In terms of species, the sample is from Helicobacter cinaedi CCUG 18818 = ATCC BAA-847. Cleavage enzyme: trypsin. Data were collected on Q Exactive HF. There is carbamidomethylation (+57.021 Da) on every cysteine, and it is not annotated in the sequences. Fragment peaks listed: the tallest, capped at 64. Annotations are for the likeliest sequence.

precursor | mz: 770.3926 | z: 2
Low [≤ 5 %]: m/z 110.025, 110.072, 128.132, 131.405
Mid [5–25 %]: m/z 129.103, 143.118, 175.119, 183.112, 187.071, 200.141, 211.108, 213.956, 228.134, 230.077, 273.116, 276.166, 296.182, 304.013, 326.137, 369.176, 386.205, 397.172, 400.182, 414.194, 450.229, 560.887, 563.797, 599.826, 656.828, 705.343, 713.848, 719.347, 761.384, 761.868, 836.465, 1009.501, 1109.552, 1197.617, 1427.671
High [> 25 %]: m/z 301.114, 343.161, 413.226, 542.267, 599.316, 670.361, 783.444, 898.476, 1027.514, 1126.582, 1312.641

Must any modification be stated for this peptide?
No, nothing to report.

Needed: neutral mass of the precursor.
1538.771 Da, i.e. (m/z − 1.00728) × 2.

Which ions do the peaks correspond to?
y1: 175.12
y2: 276.17
y3: 413.23
y4: 542.27
y5: 670.36
y6: 783.44
y7: 898.48
y8: 1027.51
y9: 1126.58
y9++: 563.80
y10: 1197.62
y10++: 599.32
y11: 1312.64
y11++: 656.83
y12++: 713.85
b2: 228.13
b3: 343.16
b4: 414.19
y8-H2O: 1009.50
y12-NH3++: 705.34
b2-NH3: 211.11
b3-NH3: 326.14
b4-NH3: 397.17
b10-H2O: 1109.55
a2: 200.14
a4: 386.21
prec-H2O++: 761.38
prec-NH3++: 761.87
internal DA: 187.07
internal ND: 230.08
internal NDA: 301.11
internal NDAV: 400.18
immonium H: 110.07

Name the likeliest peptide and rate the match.
INDAVEDIKEHTR, probability 99%

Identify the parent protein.
Methyl-accepting chemotaxis protein (HCBAA847_1823, A0AAI8QHS2), residues 396 to 408 (not unique: other genes encoding it, 1).

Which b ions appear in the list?
b2, b3 and b4.